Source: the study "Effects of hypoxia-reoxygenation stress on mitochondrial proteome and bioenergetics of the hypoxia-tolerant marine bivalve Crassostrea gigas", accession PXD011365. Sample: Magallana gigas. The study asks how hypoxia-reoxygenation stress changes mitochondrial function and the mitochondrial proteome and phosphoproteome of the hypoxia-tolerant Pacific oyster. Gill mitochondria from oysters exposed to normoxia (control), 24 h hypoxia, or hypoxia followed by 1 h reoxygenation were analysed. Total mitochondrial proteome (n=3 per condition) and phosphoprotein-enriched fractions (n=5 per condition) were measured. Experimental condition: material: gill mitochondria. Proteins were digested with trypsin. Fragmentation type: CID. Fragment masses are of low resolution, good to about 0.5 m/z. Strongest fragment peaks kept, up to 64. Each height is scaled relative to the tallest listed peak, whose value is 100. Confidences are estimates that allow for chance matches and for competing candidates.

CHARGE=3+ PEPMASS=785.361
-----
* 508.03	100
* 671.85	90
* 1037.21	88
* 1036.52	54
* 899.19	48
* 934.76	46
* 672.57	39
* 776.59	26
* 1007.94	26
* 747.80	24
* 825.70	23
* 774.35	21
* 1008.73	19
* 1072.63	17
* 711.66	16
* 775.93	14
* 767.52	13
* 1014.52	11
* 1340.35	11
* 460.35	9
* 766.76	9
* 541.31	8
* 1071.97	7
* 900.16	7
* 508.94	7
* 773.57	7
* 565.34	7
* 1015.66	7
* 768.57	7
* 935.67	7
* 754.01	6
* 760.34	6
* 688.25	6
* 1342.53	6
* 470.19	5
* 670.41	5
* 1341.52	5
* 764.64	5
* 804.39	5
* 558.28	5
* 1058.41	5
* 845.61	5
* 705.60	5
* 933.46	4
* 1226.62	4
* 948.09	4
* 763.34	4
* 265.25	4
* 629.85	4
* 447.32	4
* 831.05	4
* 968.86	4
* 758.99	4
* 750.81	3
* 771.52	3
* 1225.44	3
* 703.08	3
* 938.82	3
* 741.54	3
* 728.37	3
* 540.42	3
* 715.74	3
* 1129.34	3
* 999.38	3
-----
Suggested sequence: NPAGFAFVEYEDPRDADDAVR, 99%
Explained intensity: 54%; Cleavages seen: 13 of 20; Observed mass: 2353.061 Da; Residues whose order the peaks leave open: P13-D17, D18-R21
Ion assignments:
m/z 460.35: y4
m/z 470.19: b5-NH3
m/z 508.03: y9²⁺
m/z 541.31: b6-NH3
m/z 565.34: y10²⁺
m/z 629.85: y11²⁺
m/z 672.57: y17³⁺
m/z 688.25: b7-NH3
m/z 711.66: y12²⁺
m/z 747.80: y20³⁺
m/z 766.76: y13-H2O²⁺
m/z 775.93: y13²⁺
m/z 804.39: b8
m/z 825.70: y14²⁺
m/z 899.19: y15²⁺
m/z 933.46: b9
m/z 934.76: y16²⁺
m/z 948.09: b17²⁺
m/z 1007.94: y17²⁺
m/z 1014.52: y9
m/z 1015.66: y9+i
m/z 1036.52: y18²⁺
m/z 1071.97: y19²⁺
m/z 1225.44: b11
m/z 1340.35: b12
m/z 1341.52: b12+i